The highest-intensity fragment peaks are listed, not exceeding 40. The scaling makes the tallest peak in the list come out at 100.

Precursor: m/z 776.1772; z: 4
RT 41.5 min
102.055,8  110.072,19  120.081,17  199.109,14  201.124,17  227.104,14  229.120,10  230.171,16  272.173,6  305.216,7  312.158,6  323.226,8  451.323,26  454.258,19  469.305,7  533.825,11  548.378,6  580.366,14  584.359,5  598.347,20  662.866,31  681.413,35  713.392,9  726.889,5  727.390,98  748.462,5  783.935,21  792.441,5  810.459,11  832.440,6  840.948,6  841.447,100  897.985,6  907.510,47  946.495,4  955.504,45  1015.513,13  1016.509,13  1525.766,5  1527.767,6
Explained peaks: E immonium at 102.055 | internal-PE-CO at 199.109 | internal-ID-CO at 201.124 | internal-PE at 227.104 | internal-ID at 229.120 | whole tag at 305.216 | y1+ at 451.323 | y5++ at 454.258 | b3++ at 469.305 | b4++ at 533.825 | y2+ at 580.366 | b5++ at 598.347 | b6++ at 662.866 | y3+ at 681.413 | b7++ at 727.390 | b8++ at 783.935 | y4-H2O+ at 792.441 | y4+ at 810.459 | b9-H2O++ at 832.440 | b9++ at 841.447 | b10++ at 897.985 | y5+ at 907.510 | b11-H2O++ at 946.495 | b11++ at 955.504
First choice: (tmtpro)-K(tmtpro)AEEEEEIDIDLTAPETEK(tmtpro) - highly likely
PTMs: a TMTpro tag on the N-terminus, a TMTpro tag on K1 and a TMTpro tag on K19 | Monoisotopic mass: 3100.6485 Da | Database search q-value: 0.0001 | Precursor neutral mass: 3100.680 Da

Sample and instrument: The sample is from Mus musculus. Experimental condition: material: medial prefrontal cortex. Protease: trypsin. Measurements were performed with Orbitrap Fusion Lumos as the instrument.